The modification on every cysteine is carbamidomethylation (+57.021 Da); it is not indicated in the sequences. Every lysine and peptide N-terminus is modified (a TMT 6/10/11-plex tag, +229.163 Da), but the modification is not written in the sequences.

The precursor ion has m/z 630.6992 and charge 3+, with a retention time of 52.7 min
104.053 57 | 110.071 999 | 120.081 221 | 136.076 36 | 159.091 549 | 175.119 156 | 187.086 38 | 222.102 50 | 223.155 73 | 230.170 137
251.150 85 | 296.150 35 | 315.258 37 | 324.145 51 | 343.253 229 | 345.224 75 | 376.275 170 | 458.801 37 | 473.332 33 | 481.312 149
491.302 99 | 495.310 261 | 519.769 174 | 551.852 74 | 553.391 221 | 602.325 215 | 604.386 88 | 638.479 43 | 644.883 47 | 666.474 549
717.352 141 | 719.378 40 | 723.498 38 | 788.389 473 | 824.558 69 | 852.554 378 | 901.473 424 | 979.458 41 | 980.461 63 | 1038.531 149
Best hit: LPILWHLADQEAVR
Estimated confidence: 0.99
Lower-ranked matches: none found
Modified residues: only the fixed ones; Elemental formula: C85[13C]4H141N22[15N]O22; Matched intensity: 83%; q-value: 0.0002; Source protein: Transcriptional regulator (DQK91_10890, A0A6P1ZFY7); Residues: 39-52; Precursor neutral mass: 1889.076 Da; Order taken from the database: P2-I3, Q10-E11, A12-V13
Assignments: 110.071 imm H, 159.091 imm W, 175.119 y1, 223.155 int. HL-CO, 230.170 intact tag, 251.150 int. HL, 296.150 int. WH-CO, 315.258 a1, 324.145 int. WH, 343.253 b1, 345.224 y3, 495.310 b6++, 519.769 y9++, 551.852 b7++, 553.391 b3, 602.325 y5, 638.479 a4, 644.883 b9++, 666.474 b4, 717.352 y6, 788.389 y7, 824.558 a5, 852.554 b5, 901.473 y8, 1038.531 y9

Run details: The sample was obtained from Oceanidesulfovibrio marinus. Recorded for this sample: run type: fraction series; strain: CS1; material: cells. The protease used was trypsin. The instrument was Q Exactive Plus, and the fragmentation method was HCD.